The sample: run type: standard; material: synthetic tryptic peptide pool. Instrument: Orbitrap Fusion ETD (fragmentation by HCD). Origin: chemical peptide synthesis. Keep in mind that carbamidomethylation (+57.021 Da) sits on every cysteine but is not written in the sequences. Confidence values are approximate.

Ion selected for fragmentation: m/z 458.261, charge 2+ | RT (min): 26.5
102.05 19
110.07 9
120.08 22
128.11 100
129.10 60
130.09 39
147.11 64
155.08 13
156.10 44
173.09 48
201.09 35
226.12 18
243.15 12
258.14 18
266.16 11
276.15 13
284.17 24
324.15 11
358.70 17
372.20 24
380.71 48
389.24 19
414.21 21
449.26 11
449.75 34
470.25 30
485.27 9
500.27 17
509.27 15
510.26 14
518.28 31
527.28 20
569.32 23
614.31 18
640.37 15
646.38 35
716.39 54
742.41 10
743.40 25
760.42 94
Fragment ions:
* 147.11 = y1 +K
* 276.15 = y2 +E
* 389.24 = y3 +I
* 518.28 = y4 +E
* 646.38 = y5 +K
* 760.42 = y6 +N
* 380.71 = y6²⁺
* 156.10 = b1 +[Acetyl]-L
* 527.28 = b4 +NKE
* 640.37 = b5 +I
* 129.10 = y1-H2O
* 130.09 = y1-NH3
* 258.14 = y2-H2O
* 500.27 = y4-H2O
* 742.41 = y6-H2O
* 743.40 = y6-NH3
* 372.20 = y6-NH3²⁺
* 509.27 = b4-H2O
* 510.26 = b4-NH3
* 128.11 = a1
* 449.26 = precursor-H2O²⁺
* 449.75 = precursor-NH3²⁺
* 243.15 = internal-NK
* 485.27 = internal-NKEI
* 102.05 = immonium E
Call: [Acetyl]-LNKEIEK
P(correct): 45%
Other possibilities: [Acetyl]-LNKELEK (45%)